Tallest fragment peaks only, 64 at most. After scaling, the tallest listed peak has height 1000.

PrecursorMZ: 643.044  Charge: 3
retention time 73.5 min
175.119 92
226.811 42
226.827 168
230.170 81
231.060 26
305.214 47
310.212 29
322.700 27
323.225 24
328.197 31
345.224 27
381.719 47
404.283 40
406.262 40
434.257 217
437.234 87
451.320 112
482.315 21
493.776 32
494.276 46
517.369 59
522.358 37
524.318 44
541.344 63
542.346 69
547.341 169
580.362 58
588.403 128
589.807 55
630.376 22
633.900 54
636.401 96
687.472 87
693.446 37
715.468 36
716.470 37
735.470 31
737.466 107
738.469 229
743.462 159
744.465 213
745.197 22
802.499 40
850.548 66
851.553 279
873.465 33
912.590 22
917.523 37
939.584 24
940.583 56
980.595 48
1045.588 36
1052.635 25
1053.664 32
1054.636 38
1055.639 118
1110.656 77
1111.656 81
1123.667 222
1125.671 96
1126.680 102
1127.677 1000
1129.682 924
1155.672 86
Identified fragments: y1 (451.320), y2 (522.358), y3 (636.401), y4 (735.470), b1 (404.283), b2 (517.369), b3 (588.403), b4 (687.472), b5 (802.499), b6 (917.523), b7 (1045.588), whole tag (305.214)
Possible peptides:
1. (tmtpro)-VIAVDDQFVNAK(tmtpro), probability 90%
Chemical formula: C75[13C]14H145N17[15N]4O25; Explained intensity: 12%; Bond coverage: 11 of 11; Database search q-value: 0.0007
Further peaks fit a co-eluting peptide: (tmtpro)-ELPVPVIGR (2+), giving y1 (175.119), y3 (345.224), y5 (541.344), b2 (547.341), y7 (737.466), b4 (743.462), y8 (850.548), b6 (939.584)

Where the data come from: Digestion of the proteins employed trypsin. MS instrument: Orbitrap Fusion Lumos.